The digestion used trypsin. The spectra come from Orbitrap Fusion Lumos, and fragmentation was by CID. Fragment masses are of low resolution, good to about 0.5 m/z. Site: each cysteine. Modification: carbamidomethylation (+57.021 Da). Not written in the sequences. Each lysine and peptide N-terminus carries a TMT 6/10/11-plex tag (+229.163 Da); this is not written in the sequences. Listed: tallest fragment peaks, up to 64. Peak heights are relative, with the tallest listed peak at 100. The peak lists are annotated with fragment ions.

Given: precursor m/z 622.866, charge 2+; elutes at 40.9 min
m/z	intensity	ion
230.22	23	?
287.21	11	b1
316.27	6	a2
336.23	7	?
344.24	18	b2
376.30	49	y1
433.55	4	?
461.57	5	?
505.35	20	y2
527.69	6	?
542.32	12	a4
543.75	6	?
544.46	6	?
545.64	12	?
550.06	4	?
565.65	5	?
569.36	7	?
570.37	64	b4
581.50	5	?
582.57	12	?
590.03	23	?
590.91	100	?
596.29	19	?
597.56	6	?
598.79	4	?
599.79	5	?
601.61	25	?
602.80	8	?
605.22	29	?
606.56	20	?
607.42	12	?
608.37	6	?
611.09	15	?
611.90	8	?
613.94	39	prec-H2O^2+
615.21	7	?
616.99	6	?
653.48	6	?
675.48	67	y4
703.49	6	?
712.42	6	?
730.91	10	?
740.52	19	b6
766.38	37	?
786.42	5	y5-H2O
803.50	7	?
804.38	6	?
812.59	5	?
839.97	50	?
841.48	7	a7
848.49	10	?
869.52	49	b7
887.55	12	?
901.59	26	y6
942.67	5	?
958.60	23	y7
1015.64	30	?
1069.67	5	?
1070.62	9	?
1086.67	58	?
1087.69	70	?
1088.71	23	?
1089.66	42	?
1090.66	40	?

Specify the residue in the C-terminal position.
Lysine, K.

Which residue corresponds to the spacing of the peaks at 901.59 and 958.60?
That is a gap of 57.01, so it matches glycine (G) (residue mass 57.02).

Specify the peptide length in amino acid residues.
Residue count: 8.

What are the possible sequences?
GGPEGLEK
Certainty: secure, 99%
Alternatives: n/a

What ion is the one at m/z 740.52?
m/z 740.52 is identified as b6, representing the first 6 residues (GGPEGL), charge 1+.

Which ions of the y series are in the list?
y1, y2, y4, y6 and y7.

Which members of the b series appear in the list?
b1, b2, b4, b6 and b7.

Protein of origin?
Erythroid differentiation-related factor 1 (EDRF1, Q3B7T1), residues 645 to 652.